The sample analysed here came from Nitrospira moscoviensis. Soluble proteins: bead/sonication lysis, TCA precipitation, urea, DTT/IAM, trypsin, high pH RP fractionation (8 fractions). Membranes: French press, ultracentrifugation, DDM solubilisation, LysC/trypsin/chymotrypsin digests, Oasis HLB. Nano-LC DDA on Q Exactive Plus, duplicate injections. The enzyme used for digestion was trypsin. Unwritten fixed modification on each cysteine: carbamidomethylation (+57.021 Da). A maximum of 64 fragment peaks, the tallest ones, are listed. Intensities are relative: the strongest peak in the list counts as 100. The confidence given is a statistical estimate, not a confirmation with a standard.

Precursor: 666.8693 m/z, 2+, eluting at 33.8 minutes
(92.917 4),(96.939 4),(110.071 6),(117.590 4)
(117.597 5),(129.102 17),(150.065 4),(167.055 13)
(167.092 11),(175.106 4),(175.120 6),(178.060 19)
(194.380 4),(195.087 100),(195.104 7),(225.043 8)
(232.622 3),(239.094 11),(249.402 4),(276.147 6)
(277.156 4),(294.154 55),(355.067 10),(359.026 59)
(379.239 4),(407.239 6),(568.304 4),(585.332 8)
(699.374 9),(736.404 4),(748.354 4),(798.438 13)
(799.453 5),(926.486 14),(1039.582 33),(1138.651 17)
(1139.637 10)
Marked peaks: 175.12 y1 | 585.33 y5 | 699.37 y6 | 798.44 y7 | 1039.58 y9 | 1138.65 y10 | 195.09 b2 | 294.15 b3 | 407.24 b4 | 568.30 y5-NH3 | 276.15 b3-H2O | 167.09 a2 | 110.07 imm(H)
Peptide: GHVLQVNPALER (confidence 0.99)
Mods: none
Explained intensity: 55%
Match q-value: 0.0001
Protein match: histidine kinase (NITMOv2_0714, A0A0K2G890)
Taxon: Nitrospira moscoviensis
Precursor neutral mass: 1331.724 Da
Order taken from the database: G1-H2, P8-E11